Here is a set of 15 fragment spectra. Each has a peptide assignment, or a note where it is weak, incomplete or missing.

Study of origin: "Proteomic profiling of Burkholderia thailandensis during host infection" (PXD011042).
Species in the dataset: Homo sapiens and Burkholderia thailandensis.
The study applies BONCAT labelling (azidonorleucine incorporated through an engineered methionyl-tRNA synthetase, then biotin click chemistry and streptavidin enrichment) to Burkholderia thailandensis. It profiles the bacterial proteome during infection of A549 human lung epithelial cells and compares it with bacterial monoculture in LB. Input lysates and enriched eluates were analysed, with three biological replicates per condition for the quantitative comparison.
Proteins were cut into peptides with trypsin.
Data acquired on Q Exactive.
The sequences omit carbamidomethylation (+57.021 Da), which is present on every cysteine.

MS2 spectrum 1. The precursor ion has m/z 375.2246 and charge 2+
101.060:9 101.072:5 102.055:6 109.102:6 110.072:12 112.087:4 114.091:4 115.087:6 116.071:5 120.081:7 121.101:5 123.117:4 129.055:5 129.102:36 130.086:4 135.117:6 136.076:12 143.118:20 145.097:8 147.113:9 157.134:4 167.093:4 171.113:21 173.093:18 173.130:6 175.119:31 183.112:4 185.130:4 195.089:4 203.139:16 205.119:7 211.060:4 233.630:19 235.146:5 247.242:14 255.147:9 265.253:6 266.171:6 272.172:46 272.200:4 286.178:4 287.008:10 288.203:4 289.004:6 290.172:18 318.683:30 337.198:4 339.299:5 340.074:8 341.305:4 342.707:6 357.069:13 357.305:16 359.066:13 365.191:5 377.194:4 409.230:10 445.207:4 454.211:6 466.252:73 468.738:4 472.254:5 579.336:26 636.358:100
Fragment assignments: 110.072 Imm-H, 112.087 Imm-R-NH3, 143.118 a(2), 167.093 internal-GH-CO, 171.113 b(2), 175.119 y(1), 195.089 internal-GH, 233.630 y(4)++, 255.147 y(2)-NH3, 272.172 y(2), 290.172 y(5)++, 318.683 y(6)++, 365.191 internal-GIGH, 409.230 y(3), 466.252 y(4), 579.336 y(5), 636.358 y(6)
Ranked matches:
1. IGIGHPR - 95%

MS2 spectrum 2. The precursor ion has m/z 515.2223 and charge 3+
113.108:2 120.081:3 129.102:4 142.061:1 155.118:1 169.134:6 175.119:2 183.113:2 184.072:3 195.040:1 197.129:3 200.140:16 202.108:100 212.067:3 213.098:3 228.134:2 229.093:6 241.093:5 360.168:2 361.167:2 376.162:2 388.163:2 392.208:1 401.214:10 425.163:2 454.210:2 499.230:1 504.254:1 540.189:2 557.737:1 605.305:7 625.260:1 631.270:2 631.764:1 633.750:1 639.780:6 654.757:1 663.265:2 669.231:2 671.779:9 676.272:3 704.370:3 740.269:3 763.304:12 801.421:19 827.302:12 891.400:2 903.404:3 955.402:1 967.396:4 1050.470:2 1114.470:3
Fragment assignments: none
Ranked matches: no confident match

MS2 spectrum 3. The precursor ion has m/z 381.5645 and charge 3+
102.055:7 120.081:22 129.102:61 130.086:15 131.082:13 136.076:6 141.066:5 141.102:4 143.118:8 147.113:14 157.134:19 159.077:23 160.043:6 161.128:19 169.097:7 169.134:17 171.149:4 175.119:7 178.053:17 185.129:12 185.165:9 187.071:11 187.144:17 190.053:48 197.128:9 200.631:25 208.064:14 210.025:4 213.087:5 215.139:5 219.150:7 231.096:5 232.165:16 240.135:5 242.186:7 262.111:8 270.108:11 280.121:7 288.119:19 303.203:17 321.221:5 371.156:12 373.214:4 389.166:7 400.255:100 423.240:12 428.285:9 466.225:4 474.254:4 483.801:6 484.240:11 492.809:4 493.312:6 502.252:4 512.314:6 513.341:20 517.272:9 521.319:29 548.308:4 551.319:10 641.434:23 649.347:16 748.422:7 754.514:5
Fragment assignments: 129.102 y(1)-H2O, 130.086 y(1)-NH3, 147.113 y(1), 157.134 a(2), 185.129 b(2), 423.240 y(8)++, 548.308 y(5), 649.347 y(6), 748.422 y(7)
Ranked matches:
1. ALIPVTTDGKK - 90%

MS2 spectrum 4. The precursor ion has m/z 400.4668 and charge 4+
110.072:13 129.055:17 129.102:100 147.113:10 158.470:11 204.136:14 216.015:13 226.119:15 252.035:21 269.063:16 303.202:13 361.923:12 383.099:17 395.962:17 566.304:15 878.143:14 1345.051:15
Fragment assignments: none
Ranked matches: unknown

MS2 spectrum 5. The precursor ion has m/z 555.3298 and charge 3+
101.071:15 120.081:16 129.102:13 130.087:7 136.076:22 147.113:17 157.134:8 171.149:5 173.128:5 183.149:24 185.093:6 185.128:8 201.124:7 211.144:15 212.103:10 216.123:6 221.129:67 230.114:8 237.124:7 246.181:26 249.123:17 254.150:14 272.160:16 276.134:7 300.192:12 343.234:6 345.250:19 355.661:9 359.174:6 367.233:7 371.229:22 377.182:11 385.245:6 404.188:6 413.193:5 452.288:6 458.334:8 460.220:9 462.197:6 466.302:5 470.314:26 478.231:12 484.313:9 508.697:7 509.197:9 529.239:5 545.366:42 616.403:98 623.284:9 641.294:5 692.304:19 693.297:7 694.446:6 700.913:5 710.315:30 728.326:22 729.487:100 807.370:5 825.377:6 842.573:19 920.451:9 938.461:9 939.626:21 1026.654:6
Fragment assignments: none
Ranked matches: none found

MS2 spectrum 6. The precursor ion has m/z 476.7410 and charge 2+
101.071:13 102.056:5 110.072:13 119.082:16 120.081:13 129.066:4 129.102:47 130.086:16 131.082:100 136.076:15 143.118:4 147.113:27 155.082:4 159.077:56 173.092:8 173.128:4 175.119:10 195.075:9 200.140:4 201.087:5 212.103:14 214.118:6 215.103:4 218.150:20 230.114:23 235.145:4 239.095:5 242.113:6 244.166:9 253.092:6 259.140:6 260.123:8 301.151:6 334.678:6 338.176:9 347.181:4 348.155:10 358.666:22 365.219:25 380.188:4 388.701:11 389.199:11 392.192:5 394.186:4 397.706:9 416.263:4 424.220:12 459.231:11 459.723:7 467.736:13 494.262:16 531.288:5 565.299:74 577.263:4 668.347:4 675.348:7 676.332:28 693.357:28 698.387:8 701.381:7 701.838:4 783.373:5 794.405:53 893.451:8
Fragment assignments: none
Ranked matches: no confident match

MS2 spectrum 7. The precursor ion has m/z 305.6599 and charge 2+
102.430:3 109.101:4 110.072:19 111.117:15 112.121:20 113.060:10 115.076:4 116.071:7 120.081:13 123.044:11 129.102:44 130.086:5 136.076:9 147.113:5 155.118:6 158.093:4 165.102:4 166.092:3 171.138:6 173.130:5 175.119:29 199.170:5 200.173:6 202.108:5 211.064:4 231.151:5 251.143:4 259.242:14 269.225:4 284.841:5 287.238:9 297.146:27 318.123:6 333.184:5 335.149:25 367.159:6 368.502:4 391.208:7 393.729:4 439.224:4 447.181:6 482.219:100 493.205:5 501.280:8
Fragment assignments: none
Ranked matches: not identified

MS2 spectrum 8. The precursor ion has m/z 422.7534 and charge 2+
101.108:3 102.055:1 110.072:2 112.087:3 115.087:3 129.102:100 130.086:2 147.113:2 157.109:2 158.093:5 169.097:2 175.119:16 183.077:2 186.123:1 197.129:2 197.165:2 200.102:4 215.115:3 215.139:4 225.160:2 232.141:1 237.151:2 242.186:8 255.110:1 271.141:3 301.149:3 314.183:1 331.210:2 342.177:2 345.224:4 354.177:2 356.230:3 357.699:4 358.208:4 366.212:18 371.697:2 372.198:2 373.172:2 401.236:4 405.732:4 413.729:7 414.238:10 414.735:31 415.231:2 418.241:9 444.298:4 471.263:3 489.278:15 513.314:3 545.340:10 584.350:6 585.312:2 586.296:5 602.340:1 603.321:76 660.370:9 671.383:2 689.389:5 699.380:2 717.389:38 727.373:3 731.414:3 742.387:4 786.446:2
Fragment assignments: 101.108 Imm-K, 112.087 Imm-R-NH3, 157.109 y(1)-H2O, 158.093 y(1)-NH3, 175.119 y(1), 215.115 y(2)-NH3, 225.160 b(2)-NH3, 232.141 y(2), 242.186 b(2), 314.183 y(3)-NH3, 331.210 y(3), 356.230 b(3), 357.699 y(7)-NH3++, 366.212 y(7)++, 414.238 precursor-NH3++, 418.241 y(4), 471.263 y(5)-H2O, 489.278 y(5), 585.312 y(6)-H2O, 586.296 y(6)-NH3, 603.321 y(6), 731.414 y(7)
Ranked matches:
1. LKNASVGR - 99%

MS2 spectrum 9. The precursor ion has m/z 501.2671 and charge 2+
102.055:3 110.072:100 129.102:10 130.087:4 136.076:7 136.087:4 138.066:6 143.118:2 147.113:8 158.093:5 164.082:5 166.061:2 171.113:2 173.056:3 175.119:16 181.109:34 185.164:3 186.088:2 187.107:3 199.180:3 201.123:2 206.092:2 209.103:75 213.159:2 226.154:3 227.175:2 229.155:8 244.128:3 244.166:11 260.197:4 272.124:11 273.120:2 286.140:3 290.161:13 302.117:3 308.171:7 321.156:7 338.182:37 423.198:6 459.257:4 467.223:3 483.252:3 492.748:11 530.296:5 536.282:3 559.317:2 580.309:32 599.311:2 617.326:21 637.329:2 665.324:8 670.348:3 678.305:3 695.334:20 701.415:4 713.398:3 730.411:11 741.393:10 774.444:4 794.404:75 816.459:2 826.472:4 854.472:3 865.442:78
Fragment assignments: 129.102 y(1)-H2O, 130.087 y(1)-NH3, 147.113 y(1), 173.056 b(2), 226.154 y(2)-H2O, 244.128 a(3), 244.166 y(2), 272.124 b(3), 459.257 y(5), 530.296 y(6), 599.311 y(7)-H2O, 617.326 y(7), 730.411 y(8)
Ranked matches:
1. GDVLSAGSAPK - 90%

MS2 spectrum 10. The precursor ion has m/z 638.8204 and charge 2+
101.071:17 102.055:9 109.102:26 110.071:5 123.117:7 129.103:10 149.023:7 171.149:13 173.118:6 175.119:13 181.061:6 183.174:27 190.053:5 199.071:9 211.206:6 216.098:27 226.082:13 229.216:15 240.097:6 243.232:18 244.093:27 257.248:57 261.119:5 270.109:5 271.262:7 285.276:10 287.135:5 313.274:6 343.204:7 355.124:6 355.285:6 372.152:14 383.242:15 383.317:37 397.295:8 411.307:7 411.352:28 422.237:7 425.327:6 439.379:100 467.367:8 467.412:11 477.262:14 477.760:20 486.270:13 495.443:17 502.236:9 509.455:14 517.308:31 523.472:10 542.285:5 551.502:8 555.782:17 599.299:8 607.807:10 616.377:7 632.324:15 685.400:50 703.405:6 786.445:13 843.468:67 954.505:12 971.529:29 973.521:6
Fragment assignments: none
Ranked matches: not identified

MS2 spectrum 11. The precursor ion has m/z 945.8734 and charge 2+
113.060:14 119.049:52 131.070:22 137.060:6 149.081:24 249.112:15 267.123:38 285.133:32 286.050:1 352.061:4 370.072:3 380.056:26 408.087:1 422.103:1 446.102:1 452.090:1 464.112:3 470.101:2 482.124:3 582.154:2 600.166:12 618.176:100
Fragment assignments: none
Ranked matches: unassigned

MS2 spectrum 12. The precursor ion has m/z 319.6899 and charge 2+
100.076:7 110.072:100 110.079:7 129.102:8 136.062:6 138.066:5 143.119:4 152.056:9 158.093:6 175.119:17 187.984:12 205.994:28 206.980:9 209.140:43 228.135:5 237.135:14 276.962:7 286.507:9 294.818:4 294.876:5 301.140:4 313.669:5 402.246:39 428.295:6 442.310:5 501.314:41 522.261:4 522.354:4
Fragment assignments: none
Ranked matches: unknown

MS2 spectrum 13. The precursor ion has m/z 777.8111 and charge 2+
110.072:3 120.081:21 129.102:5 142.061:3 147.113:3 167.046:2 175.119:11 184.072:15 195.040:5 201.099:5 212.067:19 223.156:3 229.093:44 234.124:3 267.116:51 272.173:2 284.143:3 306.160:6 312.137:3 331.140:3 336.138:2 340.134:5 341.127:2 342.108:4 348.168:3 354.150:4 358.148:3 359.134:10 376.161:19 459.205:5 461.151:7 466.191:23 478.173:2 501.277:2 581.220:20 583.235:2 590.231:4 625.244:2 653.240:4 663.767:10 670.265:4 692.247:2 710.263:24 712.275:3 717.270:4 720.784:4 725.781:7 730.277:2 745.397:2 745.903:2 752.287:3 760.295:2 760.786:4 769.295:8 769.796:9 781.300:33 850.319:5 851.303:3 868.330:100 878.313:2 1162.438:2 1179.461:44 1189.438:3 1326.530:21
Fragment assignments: none
Ranked matches: unknown

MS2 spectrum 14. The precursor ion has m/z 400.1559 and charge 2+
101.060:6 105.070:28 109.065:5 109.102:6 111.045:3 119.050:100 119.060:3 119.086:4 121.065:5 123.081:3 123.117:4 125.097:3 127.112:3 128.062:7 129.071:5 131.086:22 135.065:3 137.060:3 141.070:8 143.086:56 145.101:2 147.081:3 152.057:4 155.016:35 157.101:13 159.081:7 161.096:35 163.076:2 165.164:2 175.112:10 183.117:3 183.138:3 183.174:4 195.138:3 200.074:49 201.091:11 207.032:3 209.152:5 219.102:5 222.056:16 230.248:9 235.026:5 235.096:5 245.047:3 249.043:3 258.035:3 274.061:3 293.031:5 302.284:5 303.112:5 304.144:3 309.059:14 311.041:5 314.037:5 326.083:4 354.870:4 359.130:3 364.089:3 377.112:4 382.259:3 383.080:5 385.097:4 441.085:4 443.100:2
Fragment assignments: none
Ranked matches: unidentified

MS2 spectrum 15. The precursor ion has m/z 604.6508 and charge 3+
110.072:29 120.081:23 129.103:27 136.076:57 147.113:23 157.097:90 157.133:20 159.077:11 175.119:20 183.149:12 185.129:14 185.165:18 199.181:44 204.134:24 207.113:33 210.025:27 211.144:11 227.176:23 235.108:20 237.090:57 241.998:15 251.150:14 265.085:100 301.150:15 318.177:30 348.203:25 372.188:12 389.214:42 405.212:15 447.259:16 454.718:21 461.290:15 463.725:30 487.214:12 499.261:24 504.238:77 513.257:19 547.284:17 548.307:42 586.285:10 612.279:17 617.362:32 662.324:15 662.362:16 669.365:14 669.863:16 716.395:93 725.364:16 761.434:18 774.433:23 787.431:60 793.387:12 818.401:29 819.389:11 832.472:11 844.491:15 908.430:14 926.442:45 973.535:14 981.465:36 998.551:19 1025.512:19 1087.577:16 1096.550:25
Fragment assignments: none
Ranked matches: no peptide assigned